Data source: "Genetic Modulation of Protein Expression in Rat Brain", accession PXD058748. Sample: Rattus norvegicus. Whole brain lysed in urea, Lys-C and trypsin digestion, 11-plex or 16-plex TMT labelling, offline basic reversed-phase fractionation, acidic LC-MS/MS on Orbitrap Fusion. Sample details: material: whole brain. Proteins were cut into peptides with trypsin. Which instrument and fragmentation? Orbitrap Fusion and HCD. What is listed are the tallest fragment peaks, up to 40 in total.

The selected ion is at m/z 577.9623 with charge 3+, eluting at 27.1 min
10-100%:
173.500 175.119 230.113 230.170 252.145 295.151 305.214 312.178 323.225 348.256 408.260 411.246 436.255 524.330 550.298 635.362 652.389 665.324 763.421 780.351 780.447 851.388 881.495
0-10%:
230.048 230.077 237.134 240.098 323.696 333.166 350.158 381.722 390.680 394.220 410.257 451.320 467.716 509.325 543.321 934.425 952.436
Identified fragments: [(175.12, "y1"), (312.18, "y2"), (411.25, "y3"), (524.33, "y4"), (652.39, "y5"), (780.45, "y6"), (881.50, "y7"), (436.26, "b1"), (550.30, "b2"), (665.32, "b3"), (780.35, "b4"), (851.39, "b5"), (952.44, "b6"), (295.15, "y2-NH3"), (394.22, "y3-NH3"), (635.36, "y5-NH3"), (763.42, "y6-NH3"), (934.43, "b6-H2O"), (408.26, "a1"), (230.08, "int. ND"), (230.11, "int. TQ"), (237.13, "int. VH"), (305.21, "whole tag")]
Hits:
1. [TMTpro]-MNDDATQQLVHR (prob. 99%)
Molecular formula: C65[13C]7H119N21[15N]2O24S
Matched intensity: 81%
Cleavages seen: 11 of 11
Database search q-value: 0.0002
Taxon: Rattus norvegicus
Residues whose order the peaks leave open: none